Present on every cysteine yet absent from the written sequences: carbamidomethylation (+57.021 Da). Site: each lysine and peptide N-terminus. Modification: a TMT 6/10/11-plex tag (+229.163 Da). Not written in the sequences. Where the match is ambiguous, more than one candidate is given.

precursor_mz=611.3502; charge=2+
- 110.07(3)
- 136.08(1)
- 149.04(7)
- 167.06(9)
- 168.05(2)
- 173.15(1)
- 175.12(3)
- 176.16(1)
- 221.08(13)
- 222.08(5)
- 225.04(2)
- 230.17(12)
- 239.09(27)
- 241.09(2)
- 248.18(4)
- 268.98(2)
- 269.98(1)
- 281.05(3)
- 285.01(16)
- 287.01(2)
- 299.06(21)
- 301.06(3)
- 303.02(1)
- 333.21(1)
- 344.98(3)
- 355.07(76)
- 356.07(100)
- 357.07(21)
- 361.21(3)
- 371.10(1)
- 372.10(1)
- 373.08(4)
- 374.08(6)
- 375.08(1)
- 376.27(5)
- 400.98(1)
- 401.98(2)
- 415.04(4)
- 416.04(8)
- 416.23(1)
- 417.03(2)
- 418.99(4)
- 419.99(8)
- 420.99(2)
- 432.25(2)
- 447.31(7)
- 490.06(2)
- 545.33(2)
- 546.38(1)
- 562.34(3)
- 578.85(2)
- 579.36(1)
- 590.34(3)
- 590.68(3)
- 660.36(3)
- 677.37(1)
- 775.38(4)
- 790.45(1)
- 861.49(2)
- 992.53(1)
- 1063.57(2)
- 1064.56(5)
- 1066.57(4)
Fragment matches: 376.27 y1 +K, 447.31 y2 +A, 562.34 y3 +D, 677.37 y4 +D, 790.45 y5 +L, 861.49 y6 +A, 361.21 b1 +M, 432.25 b2 +A, 545.33 b3 +L, 660.36 b4 +D, 775.38 b5 +D, 333.21 a1, 230.17 cleaved tag
Top hit: MALDDAK
Posterior probability: 85%
Calculated mass: 1220.6841 Da
Precursor error: +1.5 ppm
Intensity explained: 11%
Protein: Adenylyl-sulfate reductase subunit alpha (DQK91_00230, A0A6P1ZPA3)
Organism: Oceanidesulfovibrio marinus

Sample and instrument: Source organism: Oceanidesulfovibrio marinus. The digest was prepared with trypsin. Fragmentation by HCD; spectra measured on Q Exactive Plus.